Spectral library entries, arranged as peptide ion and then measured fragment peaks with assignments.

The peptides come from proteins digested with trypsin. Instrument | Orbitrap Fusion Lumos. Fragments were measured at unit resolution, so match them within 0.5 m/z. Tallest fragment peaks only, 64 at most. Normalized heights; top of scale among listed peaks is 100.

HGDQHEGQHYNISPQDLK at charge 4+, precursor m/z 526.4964
110.1 | 100 [imm. H]
129.1 | 50 [y1-H2O]
130.1 | 18
136.1 | 53 [imm. Y]
141.0 | 8
147.1 | 20 [y1]
175.1 | 9
184.1 | 7
186.2 | 22
195.2 | 6 [b2]
197.3 | 7
221.0 | 7
226.1 | 7
242.1 | 7 [y2-H2O]
244.0 | 7
249.0 | 8
260.2 | 37 [y2]
274.1 | 16
278.1 | 12
283.2 | 21
310.2 | 36 [b3]
324.1 | 17
327.3 | 19
333.5 | 18
341.2 | 44
352.6 | 41 [b6 2+]
375.2 | 24 [y3]
375.9 | 18
411.4 | 40
424.9 | 24
426.0 | 29
431.1 | 23
435.2 | 54 [b11 3+]
438.2 | 28 [b4]
490.9 | 21
496.0 | 24
499.7 | 51
503.2 | 18 [y4]
513.5 | 49 [b9 2+]
514.1 | 38
517.7 | 18
581.6 | 11
586.6 | 12
595.3 | 24 [b10 2+]
600.3 | 66 [y5]
615.2 | 10
638.7 | 21
652.5 | 92 [b11 2+]
673.3 | 11
684.1 | 23
685.2 | 16
687.2 | 22 [y6 or b6-NH3]
708.7 | 11 [b12 2+]
728.3 | 9
744.0 | 14
751.5 | 8
752.5 | 30 [b13 2+]
755.7 | 7
770.4 | 91
800.5 | 20 [y7]
822.2 | 7
850.2 | 9
889.6 | 11
914.6 | 13 [y8]
Est. probability: 99%

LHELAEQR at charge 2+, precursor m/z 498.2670
102.1 | 4
110.1 | 29 [imm. H]
114.0 | 7
127.1 | 4
129.2 | 61
130.2 | 11
136.1 | 3
141.1 | 4
142.0 | 3
147.1 | 8
148.0 | 5
158.2 | 4
159.1 | 5
165.1 | 5
166.1 | 22
172.3 | 5
175.1 | 21 [y1]
178.1 | 9
207.1 | 4
223.2 | 27 [a2]
224.0 | 4
225.2 | 3
226.2 | 11
228.3 | 7
234.1 | 31
239.0 | 13
240.2 | 5
241.2 | 6
242.2 | 5
247.2 | 4
249.0 | 9
251.1 | 60 [b2]
267.1 | 14
270.1 | 15
271.0 | 20
286.1 | 16 [y2-NH3]
303.2 | 29 [y2]
324.1 | 11
352.1 | 10 [a3]
357.2 | 9
362.1 | 14 [b3-H2O]
367.1 | 12
380.1 | 18 [b3]
385.2 | 19
399.2 | 19
432.6 | 18
438.3 | 17
441.6 | 35 [y7 2+]
480.5 | 23
481.4 | 25
503.3 | 10 [y4]
509.2 | 7
554.3 | 3
584.7 | 6
593.4 | 3
600.3 | 4
610.4 | 9
616.3 | 42 [y5]
727.2 | 16
745.3 | 100 [y6]
757.7 | 5
801.1 | 4
898.6 | 4
912.5 | 4
Est. probability: 99%

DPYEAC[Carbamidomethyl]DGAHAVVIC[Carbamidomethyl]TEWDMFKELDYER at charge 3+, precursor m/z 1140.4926
110.2 | 12 [imm. H]
129.4 | 8
130.0 | 9
133.1 | 10
136.1 | 70 [imm. Y]
137.1 | 20
159.1 | 20 [imm. W]
175.1 | 22 [y1]
181.1 | 8
185.1 | 30 [a2]
195.2 | 10
196.2 | 12
209.0 | 24
213.1 | 54 [b2]
225.2 | 8 [y3-H2O 2+]
233.1 | 32
234.1 | 13
261.0 | 15
262.0 | 16
276.2 | 13
290.3 | 8
293.0 | 21
337.1 | 11
358.1 | 13 [b3-H2O]
373.2 | 8
376.1 | 44 [b3]
390.2 | 20
408.1 | 11
433.1 | 9
436.3 | 10
453.2 | 8
467.2 | 100 [y3]
468.2 | 32 [y3 iso1]
477.1 | 16
488.1 | 10
505.2 | 46 [b4]
506.2 | 21 [b4 iso1]
521.2 | 10
551.1 | 14
552.4 | 12
576.3 | 13 [b5]
577.3 | 10
582.2 | 22 [y4]
612.2 | 33
629.9 | 13
636.1 | 23
643.8 | 16 [b12 2+]
655.2 | 11
691.9 | 9
693.2 | 18 [b13 2+]
695.3 | 22 [y5]
766.8 | 11
782.3 | 28
783.2 | 11
810.3 | 9
812.2 | 23
824.3 | 36 [y6]
825.3 | 19 [y6 iso1]
834.2 | 8
836.3 | 11
881.5 | 10 [y13 2+]
882.1 | 15
911.4 | 14
1221.0 | 11 [y19 2+]
Est. probability: 99%

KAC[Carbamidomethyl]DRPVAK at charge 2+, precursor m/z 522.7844
111.1 | 6
129.1 | 98 [y1-H2O]
130.3 | 22
140.8 | 12
147.1 | 35 [y1]
148.6 | 9
155.0 | 6
183.1 | 5 [b2-NH3]
192.3 | 6
200.2 | 9
201.4 | 5
202.9 | 4
218.2 | 15 [y2]
220.1 | 5
223.3 | 7
227.0 | 7
244.1 | 8
251.4 | 9
270.5 | 16
303.2 | 5
311.9 | 7
327.2 | 14
350.6 | 8
364.6 | 20 [b6 2+]
366.8 | 27
382.8 | 27
383.8 | 22
384.7 | 24
402.8 | 29
414.3 | 40 [y4]
427.2 | 31
442.9 | 19
444.6 | 35
449.9 | 19 [b8 2+ or y8-H2O 2+]
458.6 | 58 [y8 2+]
462.7 | 27
503.4 | 14
514.1 | 63 [p-H2O 2+]
553.1 | 15
555.2 | 4
570.3 | 22 [y5]
586.3 | 4
589.2 | 10
603.1 | 4
614.2 | 4 [b5-NH3]
631.4 | 11 [b5]
669.9 | 7
671.3 | 9
671.9 | 4
685.4 | 18 [y6]
699.5 | 21
742.1 | 8
746.5 | 6
788.3 | 22
793.0 | 4
799.3 | 18
810.2 | 4
823.4 | 13
825.5 | 4
845.3 | 100 [y7]
870.4 | 7 [a8]
898.3 | 18
916.5 | 72 [y8]
917.5 | 10 [y8 iso1]
Est. probability: 99%